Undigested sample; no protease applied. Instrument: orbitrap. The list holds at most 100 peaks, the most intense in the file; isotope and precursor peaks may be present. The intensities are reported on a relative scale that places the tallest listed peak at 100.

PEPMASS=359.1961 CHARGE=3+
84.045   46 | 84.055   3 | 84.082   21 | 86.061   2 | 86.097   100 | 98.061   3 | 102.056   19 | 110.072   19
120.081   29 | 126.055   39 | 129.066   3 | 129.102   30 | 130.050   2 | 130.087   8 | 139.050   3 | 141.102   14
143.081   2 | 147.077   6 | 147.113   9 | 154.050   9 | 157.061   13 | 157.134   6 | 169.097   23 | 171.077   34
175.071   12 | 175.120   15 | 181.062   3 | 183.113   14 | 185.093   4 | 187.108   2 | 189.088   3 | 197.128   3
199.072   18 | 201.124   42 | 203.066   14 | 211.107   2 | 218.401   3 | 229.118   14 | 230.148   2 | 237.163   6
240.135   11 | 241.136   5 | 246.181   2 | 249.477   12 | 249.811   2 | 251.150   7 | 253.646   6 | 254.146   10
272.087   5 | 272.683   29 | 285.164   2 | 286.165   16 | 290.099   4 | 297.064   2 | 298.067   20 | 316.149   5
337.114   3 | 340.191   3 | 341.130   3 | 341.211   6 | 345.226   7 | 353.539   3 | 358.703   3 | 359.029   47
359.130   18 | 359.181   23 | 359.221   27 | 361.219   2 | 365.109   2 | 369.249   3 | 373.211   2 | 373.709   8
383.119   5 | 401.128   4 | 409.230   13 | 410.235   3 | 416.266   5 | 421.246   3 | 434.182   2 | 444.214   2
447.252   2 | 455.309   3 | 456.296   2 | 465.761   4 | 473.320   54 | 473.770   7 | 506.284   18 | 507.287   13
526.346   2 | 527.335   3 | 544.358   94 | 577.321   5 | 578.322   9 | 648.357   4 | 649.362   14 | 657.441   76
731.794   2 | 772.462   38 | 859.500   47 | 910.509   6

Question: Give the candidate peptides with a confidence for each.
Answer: ESSDLAGRLK - 99%

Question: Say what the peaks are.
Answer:
mz,ion
84.045,imm(E-H2O)
84.082,imm(K-NH3)
86.097,imm(L/I)
102.056,a1
129.066,int. AG
129.102,y1-H2O
130.087,y1-NH3
147.077,int. SS-CO
147.113,y1
157.061,int. SS-H2O
175.071,int. SS
189.088,a2
199.072,b2-H2O
201.124,int. DL-CO
203.066,int. SD
229.118,int. DL
237.163,y4++
272.087,int. SSD-H2O
272.683,y5++
290.099,int. SSD
316.149,int. SDL
401.128,b4-H2O
421.246,y8-H2O++
455.309,y4-H2O
456.296,y4-NH3
473.320,y4
473.770,y9++
527.335,y5-NH3
544.358,y5
657.441,y6
772.462,y7
859.500,y8

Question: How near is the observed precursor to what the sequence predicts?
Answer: Calculated m/z: 359.1963; error: -0.4 ppm.

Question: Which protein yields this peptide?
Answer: Bridge-like lipid transfer protein family member 3B (BLTP3B, A0JNW5), residues 755 to 764.

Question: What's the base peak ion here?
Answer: The m/z 86.097 peak is imm(L/I), meaning the immonium ion of leucine or isoleucine.

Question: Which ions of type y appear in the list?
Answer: y1, y4, y5, y6, y7, y8 and y9.